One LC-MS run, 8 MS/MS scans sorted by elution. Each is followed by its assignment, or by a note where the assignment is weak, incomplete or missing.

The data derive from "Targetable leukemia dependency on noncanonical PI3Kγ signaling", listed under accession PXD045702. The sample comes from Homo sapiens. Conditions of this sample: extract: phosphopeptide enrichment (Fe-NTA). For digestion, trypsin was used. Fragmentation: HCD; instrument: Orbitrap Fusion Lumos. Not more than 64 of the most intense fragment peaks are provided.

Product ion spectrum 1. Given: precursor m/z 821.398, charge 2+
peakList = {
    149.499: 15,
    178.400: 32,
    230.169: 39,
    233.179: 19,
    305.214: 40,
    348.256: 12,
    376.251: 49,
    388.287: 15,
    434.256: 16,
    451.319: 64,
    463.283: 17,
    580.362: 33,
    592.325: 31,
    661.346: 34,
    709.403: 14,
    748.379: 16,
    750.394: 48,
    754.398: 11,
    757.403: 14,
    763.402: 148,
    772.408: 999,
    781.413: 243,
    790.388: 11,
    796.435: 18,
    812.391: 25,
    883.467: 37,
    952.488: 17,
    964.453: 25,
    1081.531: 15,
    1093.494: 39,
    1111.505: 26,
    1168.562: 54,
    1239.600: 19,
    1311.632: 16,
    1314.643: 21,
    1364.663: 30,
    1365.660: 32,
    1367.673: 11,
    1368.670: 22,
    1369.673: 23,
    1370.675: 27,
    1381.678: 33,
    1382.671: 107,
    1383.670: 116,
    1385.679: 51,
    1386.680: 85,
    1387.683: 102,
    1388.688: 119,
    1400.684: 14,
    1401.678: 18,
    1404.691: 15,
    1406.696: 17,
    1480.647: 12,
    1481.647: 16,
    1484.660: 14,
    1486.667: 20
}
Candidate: [+304.2071]-ASES[+79.9663]SSEEK[+304.2071]
P(correct): 95%
Mods: a TMTpro tag on the N-terminus, phosphorylation on S4 and a TMTpro tag on K9 | Calculated monoisotopic mass: 1640.7792 Da | Share of listed intensity explained: 49% | Backbone bonds with an ion: 8 of 8 | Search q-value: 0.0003 | Protein: Protein SON (SON, P18583) | Protein's organism: Homo sapiens
Matched peaks:
| m/z | ion |
|---|---|
| 451.319 | y1 |
| 580.362 | y2 |
| 709.403 | y3 |
| 796.435 | y4 |
| 883.467 | y5 |
| 376.251 | b1 |
| 463.283 | b2 |
| 592.325 | b3 |
| 952.488 | y6-98 |
| 1081.531 | y7-98 |
| 1168.562 | y8-98 |
| 661.346 | b4-98 |
| 748.379 | b5-98 |
| 964.453 | b7-98 |
| 1093.494 | b8-98 |
| 348.256 | a1 |
| 772.408 | p-98(2+) |
| 812.391 | p-18(2+) |
| 305.214 | intact tag |

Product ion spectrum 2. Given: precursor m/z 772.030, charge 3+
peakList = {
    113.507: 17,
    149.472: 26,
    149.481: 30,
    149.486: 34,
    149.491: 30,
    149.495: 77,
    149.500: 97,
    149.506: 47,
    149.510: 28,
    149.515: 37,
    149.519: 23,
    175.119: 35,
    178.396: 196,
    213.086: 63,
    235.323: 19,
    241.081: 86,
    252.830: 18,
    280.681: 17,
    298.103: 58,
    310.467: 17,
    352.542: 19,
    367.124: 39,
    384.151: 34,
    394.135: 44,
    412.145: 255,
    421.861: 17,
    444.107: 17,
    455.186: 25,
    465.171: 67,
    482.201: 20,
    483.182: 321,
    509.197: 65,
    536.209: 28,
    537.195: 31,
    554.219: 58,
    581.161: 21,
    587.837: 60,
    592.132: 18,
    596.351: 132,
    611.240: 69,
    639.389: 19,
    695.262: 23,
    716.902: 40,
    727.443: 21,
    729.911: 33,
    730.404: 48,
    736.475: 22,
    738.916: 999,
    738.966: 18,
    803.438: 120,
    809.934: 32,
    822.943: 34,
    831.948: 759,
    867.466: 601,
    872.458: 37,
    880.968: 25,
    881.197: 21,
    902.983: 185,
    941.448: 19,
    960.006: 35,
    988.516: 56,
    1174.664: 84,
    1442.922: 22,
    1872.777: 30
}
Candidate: [+42.0106]-S[+79.9663]EGNAAGEPSTPGGPRPLLTGAR
P(correct): 90%
Mods: acetylation on the N-terminus and phosphorylation on S1 | Calculated monoisotopic mass: 2313.0751 Da | Share of listed intensity explained: 73% | Backbone bonds with an ion: 10 of 22 | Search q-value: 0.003 | Protein: DNA-directed RNA polymerase III subunit RPC4 (POLR3D, P05423) | Protein's organism: Homo sapiens
Matched peaks:
| m/z | ion |
|---|---|
| 175.119 | y1 |
| 727.443 | y7 |
| 596.351 | y12(2+) |
| 738.916 | y15(2+) |
| 803.438 | y16(2+) |
| 831.948 | y17(2+) |
| 867.466 | y18(2+) |
| 902.983 | y19(2+) |
| 960.006 | y20(2+) |
| 988.516 | y21(2+) |
| 581.161 | b5 |
| 1174.664 | y12-17 |
| 587.837 | y12-17(2+) |
| 729.911 | y15-18(2+) |
| 730.404 | y15-17(2+) |
| 822.943 | y17-18(2+) |
| 241.081 | b2-98 |
| 298.103 | b3-98 |
| 412.145 | b4-98 |
| 483.182 | b5-98 |
| 554.219 | b6-98 |
| 611.240 | b7-98 |

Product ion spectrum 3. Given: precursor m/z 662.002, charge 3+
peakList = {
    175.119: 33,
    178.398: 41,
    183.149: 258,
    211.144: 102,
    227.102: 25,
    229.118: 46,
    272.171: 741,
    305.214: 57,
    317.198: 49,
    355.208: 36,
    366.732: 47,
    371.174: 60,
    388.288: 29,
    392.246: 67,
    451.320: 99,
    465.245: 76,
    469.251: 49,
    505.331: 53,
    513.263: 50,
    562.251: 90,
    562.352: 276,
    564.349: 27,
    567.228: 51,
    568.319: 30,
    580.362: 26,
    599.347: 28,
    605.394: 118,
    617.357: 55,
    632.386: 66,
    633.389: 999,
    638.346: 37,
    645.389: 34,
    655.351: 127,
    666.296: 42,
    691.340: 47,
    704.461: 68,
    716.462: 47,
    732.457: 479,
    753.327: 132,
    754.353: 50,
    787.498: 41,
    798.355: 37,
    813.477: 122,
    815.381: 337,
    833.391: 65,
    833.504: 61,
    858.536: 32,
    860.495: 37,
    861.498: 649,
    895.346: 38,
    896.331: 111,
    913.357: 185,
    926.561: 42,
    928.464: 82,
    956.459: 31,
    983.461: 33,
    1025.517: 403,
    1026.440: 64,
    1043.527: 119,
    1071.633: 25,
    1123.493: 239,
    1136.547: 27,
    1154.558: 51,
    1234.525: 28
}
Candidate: [+304.2071]-SLGAVEPIC[+57.0215]SVNT[+79.9663]PR
P(correct): 99%
Mods: a TMTpro tag on the N-terminus, carbamidomethylation on C9 and phosphorylation on T13 | Calculated monoisotopic mass: 1982.9821 Da | Share of listed intensity explained: 82% | Backbone bonds with an ion: 13 of 14 | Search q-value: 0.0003 | Protein: Tyrosine-protein phosphatase non-receptor type 7 (PTPN7, P35236) | Protein's organism: Homo sapiens
Matched peaks:
| m/z | ion |
|---|---|
| 175.119 | y1 |
| 272.171 | y2 |
| 567.228 | y4 |
| 666.296 | y5 |
| 753.327 | y6 |
| 913.357 | y7 |
| 1026.440 | y8 |
| 1123.493 | y9 |
| 562.251 | y9(2+) |
| 392.246 | b1 |
| 505.331 | b2 |
| 562.352 | b3 |
| 633.389 | b4 |
| 732.457 | b5 |
| 861.498 | b6 |
| 1071.633 | b8 |
| 355.208 | y3-98 |
| 469.251 | y4-98 |
| 568.319 | y5-98 |
| 655.351 | y6-98 |
| 815.381 | y7-98 |
| 895.346 | y7-18 |
| 896.331 | y7-17 |
| 928.464 | y8-98 |
| 1025.517 | y9-98 |
| 513.263 | y9-98(2+) |
| 1154.558 | y10-98 |
| 1234.525 | y10-18 |
| 605.394 | a4 |
| 704.461 | a5 |
| 833.504 | a6 |
| 183.149 | int PI-28 |
| 211.144 | int PI |
| 227.102 | int EP |
| 229.118 | int VE |
| 371.174 | int PIC[+57.0215] |
| 305.214 | intact tag |

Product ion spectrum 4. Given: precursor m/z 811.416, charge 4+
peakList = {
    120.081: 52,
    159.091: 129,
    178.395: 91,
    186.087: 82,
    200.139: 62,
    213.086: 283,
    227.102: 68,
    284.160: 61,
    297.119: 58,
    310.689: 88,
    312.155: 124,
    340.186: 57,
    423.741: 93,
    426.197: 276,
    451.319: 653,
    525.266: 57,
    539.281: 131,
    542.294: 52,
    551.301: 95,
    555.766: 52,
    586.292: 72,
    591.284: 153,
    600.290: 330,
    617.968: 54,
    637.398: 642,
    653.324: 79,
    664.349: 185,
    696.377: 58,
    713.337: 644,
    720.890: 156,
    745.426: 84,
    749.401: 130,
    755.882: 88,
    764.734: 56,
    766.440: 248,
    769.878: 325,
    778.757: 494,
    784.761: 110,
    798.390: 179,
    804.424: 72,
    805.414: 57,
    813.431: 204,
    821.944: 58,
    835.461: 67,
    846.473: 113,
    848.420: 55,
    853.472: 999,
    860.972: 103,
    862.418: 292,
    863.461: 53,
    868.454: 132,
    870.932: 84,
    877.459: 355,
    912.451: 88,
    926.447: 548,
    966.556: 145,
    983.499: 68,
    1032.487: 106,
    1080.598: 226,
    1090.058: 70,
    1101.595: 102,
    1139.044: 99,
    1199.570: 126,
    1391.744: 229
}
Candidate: [+304.2071]-RQSST[+79.9663]PSAPELGQQPDVNISEWK[+304.2071]
P(correct): 50%
Runners-up: [+304.2071]-RQSS[+79.9663]TPSAPELGQQPDVNISEWK[+304.2071] - 30%; [+304.2071]-RQS[+79.9663]STPSAPELGQQPDVNISEWK[+304.2071] - 15%
Positional isomers that this scan does not fully resolve.
Protein: Phosphorylase b kinase regulatory subunit beta (PHKB, Q93100) | Protein's organism: Homo sapiens
Matched peaks under the best match:
| m/z | ion |
|---|---|
| 451.319 | y1 |
| 637.398 | y2 |
| 766.440 | y3 |
| 853.472 | y4 |
| 966.556 | y5 |
| 1080.598 | y6 |
| 1391.744 | y9 |
| 696.377 | y9(2+) |
| 1199.570 | b8 |
| 600.290 | b8(2+) |
| 713.337 | b10(2+) |
| 769.878 | b11(2+) |
| 798.390 | b12(2+) |
| 862.418 | b13(2+) |
| 926.447 | b14(2+) |
| 1032.487 | b16(2+) |
| 1139.044 | b18(2+) |
| 310.689 | y2-17(2+) |
| 835.461 | y4-18 |
| 745.426 | b4-18 |
| 846.473 | b5-98 |
| 423.741 | b5-98(2+) |
| 555.766 | b7-18(2+) |
| 1101.595 | b8-98 |
| 551.301 | b8-98(2+) |
| 591.284 | b8-18(2+) |
| 664.349 | b10-98(2+) |
| 720.890 | b11-98(2+) |
| 813.431 | b13-98(2+) |
| 877.459 | b14-98(2+) |
| 983.499 | b16-98(2+) |
| 1090.058 | b18-98(2+) |
| 186.087 | int GQ |
| 213.086 | int PD |
| 227.102 | int PE |
| 312.155 | int PDV |
| 340.186 | int PEL |
| 426.197 | int PDVN |
| 525.266 | int PELGQ |
| 539.281 | int PDVNI |
| 653.324 | int PELGQQ |
| 159.091 | imm. W |

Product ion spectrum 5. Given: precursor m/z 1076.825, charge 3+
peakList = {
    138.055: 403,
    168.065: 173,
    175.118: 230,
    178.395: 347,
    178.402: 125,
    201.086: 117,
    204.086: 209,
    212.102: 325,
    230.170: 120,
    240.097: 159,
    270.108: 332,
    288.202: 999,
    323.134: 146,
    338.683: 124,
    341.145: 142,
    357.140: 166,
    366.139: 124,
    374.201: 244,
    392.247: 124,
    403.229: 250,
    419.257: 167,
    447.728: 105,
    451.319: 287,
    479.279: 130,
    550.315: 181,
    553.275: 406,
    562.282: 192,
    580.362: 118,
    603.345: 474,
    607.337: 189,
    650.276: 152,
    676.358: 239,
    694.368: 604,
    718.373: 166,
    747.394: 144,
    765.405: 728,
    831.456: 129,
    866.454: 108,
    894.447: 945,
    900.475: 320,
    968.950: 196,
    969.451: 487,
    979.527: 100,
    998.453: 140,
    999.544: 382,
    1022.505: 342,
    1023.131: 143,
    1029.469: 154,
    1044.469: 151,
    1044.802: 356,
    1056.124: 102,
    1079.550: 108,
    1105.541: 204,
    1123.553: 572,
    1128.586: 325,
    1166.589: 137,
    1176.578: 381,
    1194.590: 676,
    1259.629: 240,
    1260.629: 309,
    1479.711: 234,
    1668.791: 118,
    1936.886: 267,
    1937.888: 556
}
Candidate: [+304.2071]-SSAGSAEQTAPGDSTGYMEVS[+79.9663]LDSLDLR
P(correct): 99%
Mods: a TMTpro tag on the N-terminus and phosphorylation on S21 | Calculated monoisotopic mass: 3227.4502 Da | Share of listed intensity explained: 67% | Backbone bonds with an ion: 17 of 27 | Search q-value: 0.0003 | Protein: Histone-lysine N-methyltransferase EHMT1 (EHMT1, Q9H9B1) | Protein's organism: Homo sapiens
Matched peaks:
| m/z | ion |
|---|---|
| 175.118 | y1 |
| 288.202 | y2 |
| 403.229 | y3 |
| 603.345 | y5 |
| 718.373 | y6 |
| 831.456 | y7 |
| 998.453 | y8 |
| 392.247 | b1 |
| 479.279 | b2 |
| 550.315 | b3 |
| 607.337 | b4 |
| 694.368 | b5 |
| 765.405 | b6 |
| 894.447 | b7 |
| 1022.505 | b8 |
| 1123.553 | b9 |
| 1194.590 | b10 |
| 900.475 | y8-98 |
| 999.544 | y9-98 |
| 1128.586 | y10-98 |
| 1259.629 | y11-98 |
| 1479.711 | y13-98 |
| 1936.886 | y18-98 |
| 968.950 | y18-98(2+) |
| 676.358 | b5-18 |
| 747.394 | b6-18 |
| 1105.541 | b9-18 |
| 1176.578 | b10-18 |
| 866.454 | a7 |
| 1166.589 | a10 |
| 201.086 | int AE |
| 270.108 | int PGD |
| 341.145 | int APGD |
| 357.140 | int PGDS |
| 1260.629 | y11-98 13C |
| 1937.888 | y18-98 13C |

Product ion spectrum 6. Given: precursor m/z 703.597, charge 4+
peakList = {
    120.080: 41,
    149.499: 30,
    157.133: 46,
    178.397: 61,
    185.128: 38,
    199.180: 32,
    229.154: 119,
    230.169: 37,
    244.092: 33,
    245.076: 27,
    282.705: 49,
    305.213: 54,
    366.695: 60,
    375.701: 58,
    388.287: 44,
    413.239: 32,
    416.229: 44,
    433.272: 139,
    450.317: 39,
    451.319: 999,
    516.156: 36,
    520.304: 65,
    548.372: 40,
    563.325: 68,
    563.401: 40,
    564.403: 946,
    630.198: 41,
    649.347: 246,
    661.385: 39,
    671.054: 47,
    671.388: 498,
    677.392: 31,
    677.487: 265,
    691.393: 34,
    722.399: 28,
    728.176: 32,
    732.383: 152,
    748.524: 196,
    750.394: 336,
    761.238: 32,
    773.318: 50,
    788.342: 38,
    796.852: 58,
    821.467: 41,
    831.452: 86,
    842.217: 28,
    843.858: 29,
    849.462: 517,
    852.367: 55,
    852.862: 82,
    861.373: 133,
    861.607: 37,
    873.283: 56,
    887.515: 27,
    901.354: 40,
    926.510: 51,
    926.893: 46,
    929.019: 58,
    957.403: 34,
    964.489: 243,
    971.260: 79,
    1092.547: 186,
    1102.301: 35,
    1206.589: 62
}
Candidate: [+304.2071]-QSETVDQNSDS[+79.9663]DEMLAILK[+304.2071]
P(correct): 60%
Runners-up: [+304.2071]-QSETVDQNS[+79.9663]DSDEMLAILK[+304.2071] - 40%
Positional isomers that this scan does not fully resolve.
Protein: Transcriptional regulator ATRX (ATRX, P46100) | Protein's organism: Homo sapiens
Matched peaks under the best match:
| m/z | ion |
|---|---|
| 451.319 | y1 |
| 564.403 | y2 |
| 282.705 | y2(2+) |
| 677.487 | y3 |
| 748.524 | y4 |
| 861.607 | y5 |
| 433.272 | b1 |
| 520.304 | b2 |
| 649.347 | b3 |
| 750.394 | b4 |
| 849.462 | b5 |
| 964.489 | b6 |
| 1092.547 | b7 |
| 1206.589 | b8 |
| 732.383 | b4-18 |
| 831.452 | b5-18 |
| 722.399 | a4 |
| 821.467 | a5 |
| 157.133 | int LA-28 |
| 185.128 | int LA |
| 244.092 | int DQ |
| 245.076 | int DE |
| 305.213 | intact tag |

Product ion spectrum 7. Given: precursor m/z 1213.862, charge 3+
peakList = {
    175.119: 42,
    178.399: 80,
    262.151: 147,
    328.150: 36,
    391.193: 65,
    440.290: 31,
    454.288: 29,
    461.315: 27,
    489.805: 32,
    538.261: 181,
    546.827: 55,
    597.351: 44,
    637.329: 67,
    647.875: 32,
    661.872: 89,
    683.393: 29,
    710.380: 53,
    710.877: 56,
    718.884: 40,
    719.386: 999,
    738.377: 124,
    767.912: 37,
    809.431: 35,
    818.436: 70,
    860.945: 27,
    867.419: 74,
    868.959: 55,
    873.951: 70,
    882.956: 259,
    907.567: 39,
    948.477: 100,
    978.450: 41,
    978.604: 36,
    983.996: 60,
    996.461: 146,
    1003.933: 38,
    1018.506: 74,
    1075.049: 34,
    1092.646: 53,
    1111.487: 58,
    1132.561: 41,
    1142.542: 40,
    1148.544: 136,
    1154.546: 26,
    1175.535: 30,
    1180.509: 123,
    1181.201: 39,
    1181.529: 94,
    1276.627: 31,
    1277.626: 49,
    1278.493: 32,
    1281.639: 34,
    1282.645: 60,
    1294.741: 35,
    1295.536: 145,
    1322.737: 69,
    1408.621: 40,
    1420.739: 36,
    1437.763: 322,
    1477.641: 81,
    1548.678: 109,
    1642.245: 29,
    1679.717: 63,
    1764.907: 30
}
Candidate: [+304.2071]-RYGLLANTEDPTEMAS[+79.9663]LDS[+79.9663]DEETVFESR
P(correct): 99%
Mods: a TMTpro tag on the N-terminus, phosphorylation on S16 and phosphorylation on S19 | Calculated monoisotopic mass: 3638.5697 Da | Share of listed intensity explained: 81% | Backbone bonds with an ion: 22 of 27 | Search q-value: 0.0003 | Protein: Protein FAM174C (FAM174C, Q9BVV8) | Protein's organism: Homo sapiens
Matched peaks:
| m/z | ion |
|---|---|
| 175.119 | y1 |
| 262.151 | y2 |
| 391.193 | y3 |
| 538.261 | y4 |
| 637.329 | y5 |
| 738.377 | y6 |
| 867.419 | y7 |
| 996.461 | y8 |
| 1111.487 | y9 |
| 1278.493 | y10 |
| 461.315 | b1 |
| 907.567 | b5 |
| 454.288 | b5(2+) |
| 978.604 | b6 |
| 489.805 | b6(2+) |
| 1092.646 | b7 |
| 546.827 | b7(2+) |
| 597.351 | b8(2+) |
| 1322.737 | b9 |
| 661.872 | b9(2+) |
| 1437.763 | b10 |
| 719.386 | b10(2+) |
| 767.912 | b11(2+) |
| 818.436 | b12(2+) |
| 1764.907 | b13 |
| 882.956 | b13(2+) |
| 948.477 | b14(2+) |
| 983.996 | b15(2+) |
| 978.450 | y8-18 |
| 1180.509 | y10-98 |
| 1295.536 | y11-98 |
| 1408.621 | y12-98 |
| 1420.739 | b10-17 |
| 710.380 | b10-18(2+) |
| 710.877 | b10-17(2+) |
| 809.431 | b12-18(2+) |
| 873.951 | b13-18(2+) |
| 1018.506 | b16-98(2+) |
| 1075.049 | b17-98(2+) |
| 1132.561 | b18-98(2+) |
| 1294.741 | a9 |
| 1181.201 | p-98(3+) |
| 328.150 | int PTE |
| 1181.529 | p-98(3+) 13C |

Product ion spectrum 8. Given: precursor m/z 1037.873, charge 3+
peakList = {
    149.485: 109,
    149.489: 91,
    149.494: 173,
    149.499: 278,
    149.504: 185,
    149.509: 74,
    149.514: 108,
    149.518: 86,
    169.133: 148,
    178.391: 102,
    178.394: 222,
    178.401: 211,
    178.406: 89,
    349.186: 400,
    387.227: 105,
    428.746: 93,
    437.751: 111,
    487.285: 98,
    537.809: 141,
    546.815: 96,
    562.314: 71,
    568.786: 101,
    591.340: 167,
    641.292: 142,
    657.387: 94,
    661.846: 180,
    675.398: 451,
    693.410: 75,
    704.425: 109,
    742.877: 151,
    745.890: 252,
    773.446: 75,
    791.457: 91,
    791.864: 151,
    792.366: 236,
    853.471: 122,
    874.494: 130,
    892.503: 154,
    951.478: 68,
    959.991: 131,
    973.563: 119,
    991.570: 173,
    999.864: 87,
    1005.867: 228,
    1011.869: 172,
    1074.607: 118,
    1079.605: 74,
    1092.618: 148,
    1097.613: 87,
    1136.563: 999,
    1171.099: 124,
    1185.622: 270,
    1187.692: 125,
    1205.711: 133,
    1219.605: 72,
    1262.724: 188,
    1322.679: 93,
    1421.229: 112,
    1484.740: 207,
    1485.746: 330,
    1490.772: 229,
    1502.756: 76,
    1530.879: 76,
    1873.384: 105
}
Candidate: [+304.2071]-GAASLSTVTLGPVAPPAT[+79.9663]PPPWGC[+57.0215]PLGR
P(correct): 90%
Mods: a TMTpro tag on the N-terminus, phosphorylation on T18 and carbamidomethylation on C24 | Calculated monoisotopic mass: 3110.5949 Da | Share of listed intensity explained: 39% | Backbone bonds with an ion: 10 of 27 | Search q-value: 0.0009 | Protein: Transcription factor RelB (RELB, Q01201) | Protein's organism: Homo sapiens
Matched peaks:
| m/z | ion |
|---|---|
| 1136.563 | y10 |
| 568.786 | y10(2+) |
| 791.864 | y14(2+) |
| 591.340 | b4 |
| 704.425 | b5 |
| 791.457 | b6 |
| 892.503 | b7 |
| 991.570 | b8 |
| 1092.618 | b9 |
| 1205.711 | b10 |
| 1262.724 | b11 |
| 1219.605 | y11-98 |
| 1484.740 | y14-98 |
| 742.877 | y14-98(2+) |
| 773.446 | b6-18 |
| 874.494 | b7-18 |
| 973.563 | b8-18 |
| 1074.607 | b9-18 |
| 1187.692 | b10-18 |
| 792.366 | y14(2+) 13C |
| 1485.746 | y14-98 13C |